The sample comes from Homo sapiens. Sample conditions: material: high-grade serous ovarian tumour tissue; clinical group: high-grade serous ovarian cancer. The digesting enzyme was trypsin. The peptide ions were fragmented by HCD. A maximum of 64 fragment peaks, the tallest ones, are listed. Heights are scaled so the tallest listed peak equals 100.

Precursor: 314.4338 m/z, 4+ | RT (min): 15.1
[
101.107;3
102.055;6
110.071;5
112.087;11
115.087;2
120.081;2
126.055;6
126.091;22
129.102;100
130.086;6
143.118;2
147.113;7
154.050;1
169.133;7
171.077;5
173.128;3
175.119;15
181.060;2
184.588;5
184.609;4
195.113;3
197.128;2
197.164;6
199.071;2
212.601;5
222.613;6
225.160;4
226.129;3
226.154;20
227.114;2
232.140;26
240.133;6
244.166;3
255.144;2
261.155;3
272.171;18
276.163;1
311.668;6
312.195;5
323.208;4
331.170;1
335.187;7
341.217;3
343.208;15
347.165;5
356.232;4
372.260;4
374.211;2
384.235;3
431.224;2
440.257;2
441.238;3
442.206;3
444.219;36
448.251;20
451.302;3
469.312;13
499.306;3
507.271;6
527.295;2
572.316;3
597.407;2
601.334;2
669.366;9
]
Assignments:
mz,ion
175.12,y1
232.14,y2
347.17,y3
444.22,y4
222.61,y4(2+)
572.32,y5
669.37,y6
335.19,y6(2+)
507.27,y9(2+)
225.16,b2-17
312.20,b3-17
441.24,b4-17
101.11,a1
323.21,PKP internal
451.30,KPKP internal
102.06,imm(E)
112.09,imm(R-17)
Peptide call: KLSEKPKPN(+0.98)GR (prob. 99%)
Modified residues: deamidation on N9 | Theoretical neutral mass: 1253.7092 Da | Precursor mass error: -2.5 ppm | Explained intensity: 31% | Backbone bonds with an ion: 7 of 10 | Protein match: Protein LYRIC (MTDH, Q86UE4) | Protein positions: 121-131 | Species: Homo sapiens | Observed mass: 1253.706 Da | Order not shown by the fragments: K1-L2, S3-K5